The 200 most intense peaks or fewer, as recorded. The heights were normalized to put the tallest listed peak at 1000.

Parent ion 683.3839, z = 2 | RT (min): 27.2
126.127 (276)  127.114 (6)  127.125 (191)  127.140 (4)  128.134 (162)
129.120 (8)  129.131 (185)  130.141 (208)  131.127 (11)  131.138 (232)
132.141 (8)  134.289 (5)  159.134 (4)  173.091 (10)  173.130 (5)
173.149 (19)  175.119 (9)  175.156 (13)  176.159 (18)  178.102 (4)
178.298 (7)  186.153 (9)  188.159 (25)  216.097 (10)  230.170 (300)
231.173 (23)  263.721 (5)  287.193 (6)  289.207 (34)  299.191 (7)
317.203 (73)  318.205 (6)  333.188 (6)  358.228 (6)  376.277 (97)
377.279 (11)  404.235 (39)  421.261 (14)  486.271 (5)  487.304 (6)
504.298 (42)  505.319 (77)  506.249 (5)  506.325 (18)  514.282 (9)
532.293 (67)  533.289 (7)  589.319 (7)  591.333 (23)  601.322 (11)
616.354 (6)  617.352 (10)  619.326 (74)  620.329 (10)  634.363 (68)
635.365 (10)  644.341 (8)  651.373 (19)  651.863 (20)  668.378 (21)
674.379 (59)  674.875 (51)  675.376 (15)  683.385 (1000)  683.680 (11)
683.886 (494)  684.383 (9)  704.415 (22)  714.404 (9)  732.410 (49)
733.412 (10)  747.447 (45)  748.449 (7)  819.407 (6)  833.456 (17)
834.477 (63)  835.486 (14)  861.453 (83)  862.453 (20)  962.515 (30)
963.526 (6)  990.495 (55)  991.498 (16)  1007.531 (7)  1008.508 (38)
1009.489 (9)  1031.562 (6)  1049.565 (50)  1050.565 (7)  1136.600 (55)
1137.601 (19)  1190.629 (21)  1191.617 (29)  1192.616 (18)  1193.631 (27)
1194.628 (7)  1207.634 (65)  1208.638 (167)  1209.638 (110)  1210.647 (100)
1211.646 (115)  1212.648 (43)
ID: (+229.16)-SSQSLEEK(+229.16)
Certainty: 99%
Close rivals: none
Theoretical neutral mass: 1364.7553 Da | Matched intensity: 79% | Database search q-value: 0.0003 | From protein: Apoptotic chromatin condensation inducer in the nucleus (Acin1, Q9JIX8) | Taxon: Mus musculus | Neutral mass: 1364.753 Da
Explained peaks:
* 683.385 = precursor^2
* 683.886 = precursor^2 iso1
* 230.170 = cleaved tag
* 126.127 = tag reporter
* 131.138 = tag reporter
* 130.141 = tag reporter
* 127.125 = tag reporter
* 129.131 = tag reporter
* 128.134 = tag reporter
* 376.277 = y1
* 861.453 = b6
* 505.319 = y2
* 619.326 = b4
* 317.203 = b1
* 634.363 = y3
* 532.293 = b3
* 834.477 = y5
* 674.379 = precursor-H2O^2
* 990.495 = b7
* 674.875 = precursor-H2O^2 iso1
* 1049.565 = y7
* 732.410 = b5
* 747.447 = y4
* 504.298 = a3
* 404.235 = b2
* 289.207 = a1
* 231.173 = cleaved tag iso1
* 591.333 = a4
* 704.415 = a5
* 862.453 = b6 iso1
* 506.325 = y2 iso1
* 833.456 = a6
* 991.498 = b7 iso1
* 675.376 = precursor-H2O^2 iso2
* 835.486 = y5 iso1
* 377.279 = y1 iso1
* 216.097 = internal SQ
* 733.412 = b5 iso1
* 635.365 = y3 iso1
* 620.329 = b4 iso1
* 514.282 = b3-H2O
* 684.383 = precursor^2 iso2
* 714.404 = b5-H2O
* 132.141 = tag reporter iso1
* 748.449 = y4 iso1
* 1050.565 = y7 iso1
* 318.205 = b1 iso1
* 487.304 = y2-H2O
* 1031.562 = y7-H2O
* 616.354 = y3-H2O
* 127.140 = tag reporter

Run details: The study's record names Homo sapiens and Mus musculus. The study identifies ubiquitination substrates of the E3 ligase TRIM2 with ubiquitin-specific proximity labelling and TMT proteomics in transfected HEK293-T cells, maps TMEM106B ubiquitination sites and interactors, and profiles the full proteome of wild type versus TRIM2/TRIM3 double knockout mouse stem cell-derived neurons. Sample details: method: TMT isobaric labelling, high pH reversed-phase fractionation, nanoLC-MS/MS DDA; fraction: fraction 7. Enzymatic digestion was performed using trypsin. Fragmentation by HCD.